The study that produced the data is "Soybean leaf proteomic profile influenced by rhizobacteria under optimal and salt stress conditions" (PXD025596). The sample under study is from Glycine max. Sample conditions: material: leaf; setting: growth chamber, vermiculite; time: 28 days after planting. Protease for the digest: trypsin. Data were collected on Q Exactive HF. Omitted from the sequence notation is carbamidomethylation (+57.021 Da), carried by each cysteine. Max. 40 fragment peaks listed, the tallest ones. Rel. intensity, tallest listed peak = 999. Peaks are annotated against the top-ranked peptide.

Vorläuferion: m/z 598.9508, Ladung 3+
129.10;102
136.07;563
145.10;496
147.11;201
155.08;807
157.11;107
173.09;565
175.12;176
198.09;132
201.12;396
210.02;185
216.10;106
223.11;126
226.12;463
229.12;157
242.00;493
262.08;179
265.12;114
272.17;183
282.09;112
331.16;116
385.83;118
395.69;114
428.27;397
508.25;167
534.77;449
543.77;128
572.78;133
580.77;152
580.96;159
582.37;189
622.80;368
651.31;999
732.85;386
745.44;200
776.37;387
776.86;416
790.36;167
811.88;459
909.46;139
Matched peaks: y1 at 175.12, y2 at 272.17, y3 at 428.27, y10 2+ at 508.25, y11 2+ at 543.77, y13 2+ at 622.80, y14 2+ at 651.31, y15 2+ at 732.85, y16 2+ at 776.37, y17 2+ at 811.88, b2 at 173.09, b4 at 331.16, y1-H2O at 157.11, y11-H2O 2+ at 534.77, b2-H2O at 155.08, b3-H2O at 226.12, a2 at 145.10, int. GTG-H2O at 198.09, int. GTG at 216.10, Imm-Y at 136.07
Possible sequences: {"ATASYGTGASGAAEGDRPR": "99%"}
Modified residues: none; Calculated monoisotopic mass: 1793.8293 Da; Share of listed intensity explained: 66%; Bonds covered: 10 of 18; Order not fixed by the main ion series: A1-T2, T7-G8, S10-D16